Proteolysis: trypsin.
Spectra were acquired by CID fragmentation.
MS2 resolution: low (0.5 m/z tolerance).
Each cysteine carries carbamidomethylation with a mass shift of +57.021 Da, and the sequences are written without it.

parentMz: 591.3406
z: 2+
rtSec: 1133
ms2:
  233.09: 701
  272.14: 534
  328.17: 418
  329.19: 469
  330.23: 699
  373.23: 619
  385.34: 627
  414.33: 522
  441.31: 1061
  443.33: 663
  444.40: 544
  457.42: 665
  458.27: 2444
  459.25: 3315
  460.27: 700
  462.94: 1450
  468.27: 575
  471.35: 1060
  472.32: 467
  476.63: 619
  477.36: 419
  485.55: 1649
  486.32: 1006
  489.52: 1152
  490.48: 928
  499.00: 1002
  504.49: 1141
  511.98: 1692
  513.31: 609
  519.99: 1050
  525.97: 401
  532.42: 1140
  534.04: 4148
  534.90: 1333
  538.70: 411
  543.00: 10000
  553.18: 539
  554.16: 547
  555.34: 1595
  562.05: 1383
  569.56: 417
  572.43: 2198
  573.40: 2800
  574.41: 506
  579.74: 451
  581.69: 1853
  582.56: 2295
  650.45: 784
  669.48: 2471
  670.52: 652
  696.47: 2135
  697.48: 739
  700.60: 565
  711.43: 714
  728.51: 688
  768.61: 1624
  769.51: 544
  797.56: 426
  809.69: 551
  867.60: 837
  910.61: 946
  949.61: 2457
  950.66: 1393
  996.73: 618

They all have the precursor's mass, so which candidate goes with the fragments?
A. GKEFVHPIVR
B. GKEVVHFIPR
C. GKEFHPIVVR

Select B (GKEVVHFIPR). Series b and y, matched ions: 4 for A, 14 for B and 8 for C.

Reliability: confident
Annotated peaks: 669.48 is y5; 582.56 is precursor-H2O(2+); 768.61 is y6; 504.49 is b9(2+); 532.42 is y4; 499.00 is y8(2+); 910.61 is b8; 867.60 is y7; 650.45 is b6; 670.52 is y5 isotope; 385.34 is y3; 996.73 is y8; 513.31 is b5; 272.14 is y2; 414.33 is b4; 797.56 is b7